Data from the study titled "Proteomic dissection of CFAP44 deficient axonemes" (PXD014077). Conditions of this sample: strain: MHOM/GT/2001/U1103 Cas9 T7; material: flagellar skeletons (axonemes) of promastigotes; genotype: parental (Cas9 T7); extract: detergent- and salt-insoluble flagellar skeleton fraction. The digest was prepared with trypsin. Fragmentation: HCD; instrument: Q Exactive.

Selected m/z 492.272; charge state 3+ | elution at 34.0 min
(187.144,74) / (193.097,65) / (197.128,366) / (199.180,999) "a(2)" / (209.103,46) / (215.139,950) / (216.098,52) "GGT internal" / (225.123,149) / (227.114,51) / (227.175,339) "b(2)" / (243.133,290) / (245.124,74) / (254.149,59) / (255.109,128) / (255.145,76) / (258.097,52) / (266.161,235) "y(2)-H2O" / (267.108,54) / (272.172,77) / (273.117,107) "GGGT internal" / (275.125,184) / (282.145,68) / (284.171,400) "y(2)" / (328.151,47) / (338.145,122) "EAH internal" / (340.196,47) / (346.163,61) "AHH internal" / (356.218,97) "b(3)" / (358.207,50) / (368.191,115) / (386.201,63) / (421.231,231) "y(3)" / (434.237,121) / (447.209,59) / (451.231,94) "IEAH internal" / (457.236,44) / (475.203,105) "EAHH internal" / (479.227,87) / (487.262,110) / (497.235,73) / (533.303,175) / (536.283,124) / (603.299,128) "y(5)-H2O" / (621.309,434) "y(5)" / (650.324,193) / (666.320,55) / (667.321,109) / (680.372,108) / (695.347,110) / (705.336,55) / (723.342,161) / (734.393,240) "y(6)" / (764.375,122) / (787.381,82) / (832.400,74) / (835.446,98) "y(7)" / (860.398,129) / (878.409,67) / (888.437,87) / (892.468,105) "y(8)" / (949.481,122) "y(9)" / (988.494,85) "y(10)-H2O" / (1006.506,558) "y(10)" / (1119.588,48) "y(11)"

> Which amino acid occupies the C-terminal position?
K, lysine.

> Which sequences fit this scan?
- LLEIGGGTIEAHHK | 0.99
Probably co-isolated: NGEVWTHYTNPR, charge 3, m/z 491.90; its peaks: 272.172 y(2) | 487.262 y(4) | 650.324 y(5) | 787.381 y(6) | 888.437 y(7)